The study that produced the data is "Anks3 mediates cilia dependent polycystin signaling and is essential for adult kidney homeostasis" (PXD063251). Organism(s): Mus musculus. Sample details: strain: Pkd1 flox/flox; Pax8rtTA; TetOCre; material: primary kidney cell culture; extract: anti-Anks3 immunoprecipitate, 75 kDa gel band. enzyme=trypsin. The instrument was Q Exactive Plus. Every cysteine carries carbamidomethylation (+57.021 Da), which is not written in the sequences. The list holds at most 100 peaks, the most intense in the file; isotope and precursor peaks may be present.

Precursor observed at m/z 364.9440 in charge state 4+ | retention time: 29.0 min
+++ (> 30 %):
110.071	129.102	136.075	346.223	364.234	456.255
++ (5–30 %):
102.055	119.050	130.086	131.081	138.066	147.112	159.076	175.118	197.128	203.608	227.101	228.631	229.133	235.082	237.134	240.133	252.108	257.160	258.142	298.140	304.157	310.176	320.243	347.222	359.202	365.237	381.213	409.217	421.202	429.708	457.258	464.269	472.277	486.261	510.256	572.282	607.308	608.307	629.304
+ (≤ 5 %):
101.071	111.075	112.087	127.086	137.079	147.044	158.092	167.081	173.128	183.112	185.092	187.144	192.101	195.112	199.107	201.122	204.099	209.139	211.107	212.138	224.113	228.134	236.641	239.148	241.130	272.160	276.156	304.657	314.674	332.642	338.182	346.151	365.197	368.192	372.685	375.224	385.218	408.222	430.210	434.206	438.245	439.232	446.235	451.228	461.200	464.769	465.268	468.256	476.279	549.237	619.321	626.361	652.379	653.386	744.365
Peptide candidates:
1. KQQTLNHPEAYK: confident
Modifications: none | Chemical formula: C64H101N19O20 | Monoisotopic mass: 1455.7470 Da | Precursor mass error: -0.1 ppm | Matched intensity: 42% | Order not shown by the fragments: K1-Q2
Peak identities: 110.07 (imm. H) | 136.08 (imm. Y) | 129.10 (y1-H2O) | 607.31 (y5) | 147.11 (y1) | 130.09 (y1-NH3) | 240.13 (b2-NH3) | 298.14 (int(PEA)) | 429.71 (y7++) | 304.16 (y5++) | 381.21 (y3) | 608.31 (y5 iso1) | 257.16 (b2) | 310.18 (y2) | 486.26 (b4) | 510.26 (y4) | 102.06 (imm. E) | 430.21 (y7++ iso1) | 111.08 (imm. H iso1) | 137.08 (imm. Y iso1) | 239.15 (b2-H2O) | 101.07 (imm. Q) | 468.26 (b4-H2O) | 368.19 (b3-NH3) | 385.22 (b3) | 744.37 (y6) | 461.20 (int(PEAY)) | 304.66 (y5++ iso1) | 372.69 (y6++)
Likely interfering peptide: TGLPPSR (2+), giving 159.08 (b2) | 175.12 (y1) | 272.16 (b3) | 359.20 (y3) | 456.26 (y4) | 626.36 (y6)